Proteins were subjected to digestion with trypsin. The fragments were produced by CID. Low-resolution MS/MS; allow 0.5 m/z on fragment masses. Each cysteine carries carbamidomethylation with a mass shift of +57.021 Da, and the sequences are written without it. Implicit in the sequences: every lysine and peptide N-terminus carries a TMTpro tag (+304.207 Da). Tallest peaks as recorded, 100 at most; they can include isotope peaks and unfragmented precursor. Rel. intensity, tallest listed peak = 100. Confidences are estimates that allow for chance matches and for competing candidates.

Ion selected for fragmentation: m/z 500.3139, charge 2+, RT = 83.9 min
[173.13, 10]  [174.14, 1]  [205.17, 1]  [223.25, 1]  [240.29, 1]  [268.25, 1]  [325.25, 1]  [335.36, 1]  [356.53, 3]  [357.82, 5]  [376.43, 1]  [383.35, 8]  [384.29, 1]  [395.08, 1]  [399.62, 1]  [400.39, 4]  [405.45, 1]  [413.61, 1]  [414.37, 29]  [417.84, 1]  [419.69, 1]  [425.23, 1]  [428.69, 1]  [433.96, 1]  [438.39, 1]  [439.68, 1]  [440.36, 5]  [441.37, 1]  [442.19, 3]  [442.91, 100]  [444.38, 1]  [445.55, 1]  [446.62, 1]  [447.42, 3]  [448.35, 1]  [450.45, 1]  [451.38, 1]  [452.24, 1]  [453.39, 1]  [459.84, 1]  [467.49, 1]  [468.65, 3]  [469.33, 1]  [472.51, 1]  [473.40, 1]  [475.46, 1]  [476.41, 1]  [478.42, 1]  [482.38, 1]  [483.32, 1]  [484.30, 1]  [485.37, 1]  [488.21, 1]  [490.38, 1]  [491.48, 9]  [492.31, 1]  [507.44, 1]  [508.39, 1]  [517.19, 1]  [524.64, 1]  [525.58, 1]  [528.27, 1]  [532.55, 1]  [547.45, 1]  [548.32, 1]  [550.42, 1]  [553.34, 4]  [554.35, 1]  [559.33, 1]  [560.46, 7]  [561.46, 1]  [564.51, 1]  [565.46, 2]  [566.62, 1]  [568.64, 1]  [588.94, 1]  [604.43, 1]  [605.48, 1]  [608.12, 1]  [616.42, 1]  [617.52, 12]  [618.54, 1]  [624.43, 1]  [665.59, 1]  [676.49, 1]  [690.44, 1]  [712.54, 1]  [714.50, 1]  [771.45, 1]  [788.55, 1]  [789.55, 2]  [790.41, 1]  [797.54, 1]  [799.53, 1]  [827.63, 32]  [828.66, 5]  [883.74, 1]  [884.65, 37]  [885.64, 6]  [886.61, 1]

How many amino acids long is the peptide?
Its length is 8 residues.

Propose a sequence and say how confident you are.
AALGPLGP (confidence 99%)

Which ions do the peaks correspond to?
m/z 173.13: y2
m/z 383.35: y4
m/z 384.29: y4 iso1
m/z 440.36: y5
m/z 441.37: y5 iso1
m/z 447.42: b2
m/z 448.35: b2 iso1
m/z 491.48: p-H2O^2+
m/z 553.34: y6
m/z 554.35: y6 iso1
m/z 560.46: b3
m/z 561.46: b3 iso1
m/z 617.52: b4
m/z 618.54: b4 iso1
m/z 827.63: b6
m/z 828.66: b6 iso1
m/z 884.65: b7
m/z 885.64: b7 iso1

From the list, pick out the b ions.
b2, b3, b4, b6 and b7.

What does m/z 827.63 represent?
m/z 827.63 represents b6, namely the first 6 residues (AALGPL), charge 1+.